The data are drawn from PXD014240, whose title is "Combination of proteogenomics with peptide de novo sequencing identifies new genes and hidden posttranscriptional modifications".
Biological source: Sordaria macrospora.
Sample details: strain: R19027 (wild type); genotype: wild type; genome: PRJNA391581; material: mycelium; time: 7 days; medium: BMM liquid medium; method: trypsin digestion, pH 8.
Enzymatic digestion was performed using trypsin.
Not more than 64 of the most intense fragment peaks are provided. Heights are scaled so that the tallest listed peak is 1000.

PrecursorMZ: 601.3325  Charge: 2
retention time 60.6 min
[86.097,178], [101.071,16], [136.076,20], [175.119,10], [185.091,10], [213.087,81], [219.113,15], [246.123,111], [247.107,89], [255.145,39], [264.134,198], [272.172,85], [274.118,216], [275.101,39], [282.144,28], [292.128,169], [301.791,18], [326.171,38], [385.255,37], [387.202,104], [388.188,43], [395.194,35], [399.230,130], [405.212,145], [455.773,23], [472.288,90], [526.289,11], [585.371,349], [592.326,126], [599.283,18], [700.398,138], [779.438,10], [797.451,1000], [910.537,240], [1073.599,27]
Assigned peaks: immonium L/I at 86.097, a1 at 101.071, immonium Y at 136.076, y1 at 175.119, int PD-CO at 185.091, int PD at 213.087, y2-NH3 at 255.145, a2 at 264.134, y2 at 272.172, b2-H2O at 274.118, b2-NH3 at 275.101, b2 at 292.128, int LPD at 326.171, y3 at 385.255, b3-H2O at 387.202, b3-NH3 at 388.188, y7^2+ at 399.230, b3 at 405.212, y8^2+ at 455.773, y4 at 472.288, int PDLSI at 526.289, y5 at 585.371, precursor-H2O^2+ at 592.326, b5-H2O at 599.283, y6 at 700.398, y7-H2O at 779.438, y7 at 797.451, y8 at 910.537, y9 at 1073.599
Proposed sequence: QYLPDLSIPR
Estimated confidence: 99%
Modifications: none
Elemental formula: C55H88N14O16
Calculated mass: 1200.6503 Da
Explained intensity: 92%
Source protein: Uncharacterized protein (SMACR_02786, A0A8S9A0Z6)
Species: Sordaria macrospora
Order not fixed by the main ion series: none